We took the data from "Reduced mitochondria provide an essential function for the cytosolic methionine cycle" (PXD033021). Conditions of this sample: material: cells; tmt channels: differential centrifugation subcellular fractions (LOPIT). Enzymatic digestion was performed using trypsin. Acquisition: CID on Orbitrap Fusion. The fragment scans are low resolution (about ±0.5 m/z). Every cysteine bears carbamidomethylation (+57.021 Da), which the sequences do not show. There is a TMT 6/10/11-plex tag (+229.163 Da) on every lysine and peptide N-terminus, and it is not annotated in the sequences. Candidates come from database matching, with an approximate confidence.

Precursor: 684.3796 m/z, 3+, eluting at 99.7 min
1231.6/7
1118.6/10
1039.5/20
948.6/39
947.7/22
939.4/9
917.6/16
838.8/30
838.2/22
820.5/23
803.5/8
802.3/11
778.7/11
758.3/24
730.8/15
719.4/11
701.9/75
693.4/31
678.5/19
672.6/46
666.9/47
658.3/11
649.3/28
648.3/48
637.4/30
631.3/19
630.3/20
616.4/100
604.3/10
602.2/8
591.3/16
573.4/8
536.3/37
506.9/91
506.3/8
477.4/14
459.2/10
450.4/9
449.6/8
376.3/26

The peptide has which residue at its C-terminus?
Lysine (K).

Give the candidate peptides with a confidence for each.
KFYDFNEICK
Certainty: 0.99
Runners-up: -

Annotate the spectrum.
| m/z | ion |
|---|---|
| 376.3 | y1+ |
| 449.6 | b3++ |
| 506.9 | b4++ |
| 536.3 | y2+ |
| 637.4 | b6++ |
| 678.5 | precursor-H2O+++ |
| 701.9 | b7++ |
| 758.3 | b8++ |
| 778.7 | y4+ |
| 838.8 | b9++ |
| 1039.5 | y6+ |

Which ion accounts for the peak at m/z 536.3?
m/z 536.3 is assigned as y2+, that is, the last 2 residues (CK), charge 1+.